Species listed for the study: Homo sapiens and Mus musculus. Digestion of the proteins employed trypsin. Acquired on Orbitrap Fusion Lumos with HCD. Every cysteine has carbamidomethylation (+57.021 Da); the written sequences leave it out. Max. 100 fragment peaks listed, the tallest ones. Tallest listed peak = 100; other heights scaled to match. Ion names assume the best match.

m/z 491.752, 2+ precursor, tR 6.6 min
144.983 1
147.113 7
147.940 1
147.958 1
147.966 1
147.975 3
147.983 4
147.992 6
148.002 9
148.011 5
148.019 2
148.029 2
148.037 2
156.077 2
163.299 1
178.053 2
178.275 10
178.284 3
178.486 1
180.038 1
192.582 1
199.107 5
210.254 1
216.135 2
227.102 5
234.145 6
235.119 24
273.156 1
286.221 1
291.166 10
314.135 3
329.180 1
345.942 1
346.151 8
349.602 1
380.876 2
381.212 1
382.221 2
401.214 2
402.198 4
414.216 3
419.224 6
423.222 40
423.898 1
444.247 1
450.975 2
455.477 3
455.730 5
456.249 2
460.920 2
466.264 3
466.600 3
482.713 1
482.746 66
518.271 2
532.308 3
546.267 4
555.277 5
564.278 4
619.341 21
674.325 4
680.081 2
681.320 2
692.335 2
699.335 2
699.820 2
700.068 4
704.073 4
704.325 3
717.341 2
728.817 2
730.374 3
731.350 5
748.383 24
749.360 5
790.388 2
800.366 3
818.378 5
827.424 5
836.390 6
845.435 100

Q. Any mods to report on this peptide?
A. No, none.

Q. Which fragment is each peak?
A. {"147.113": "y1 +K", "234.145": "y2 +S", "291.166": "y3 +G", "419.224": "y4 +Q", "532.308": "y5 +I", "619.341": "y6 +S", "748.383": "y7 +E", "845.435": "y8 +P", "423.222": "y8²⁺", "235.119": "b2 +HP", "564.278": "b5 +ESI", "692.335": "b6 +Q", "749.360": "b7 +G", "836.390": "b8 +S", "216.135": "y2-H2O", "273.156": "y3-H2O", "401.214": "y4-H2O", "402.198": "y4-NH3", "730.374": "y7-H2O", "827.424": "y8-H2O", "414.216": "y8-H2O²⁺", "346.151": "b3-H2O", "546.267": "b5-H2O", "674.325": "b6-H2O", "731.350": "b7-H2O", "818.378": "b8-H2O", "482.746": "p-H2O²⁺", "199.107": "int PE-CO", "227.102": "int PE", "314.135": "int PES", "329.180": "int SIQ", "555.277": "int PESIQ"}

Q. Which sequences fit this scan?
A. HPESIQGSK (confidence 0.99)

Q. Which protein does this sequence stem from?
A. WASH complex subunit 2A (WASHC2A, Q641Q2, Homo sapiens), residues 918 to 926; the same sequence is also encoded elsewhere (other genes: 1).

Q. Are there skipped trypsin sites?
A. None present.

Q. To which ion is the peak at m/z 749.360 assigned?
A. The annotation at m/z 749.360 is b7, which stands for the first 7 residues (HPESIQG), charge 1+.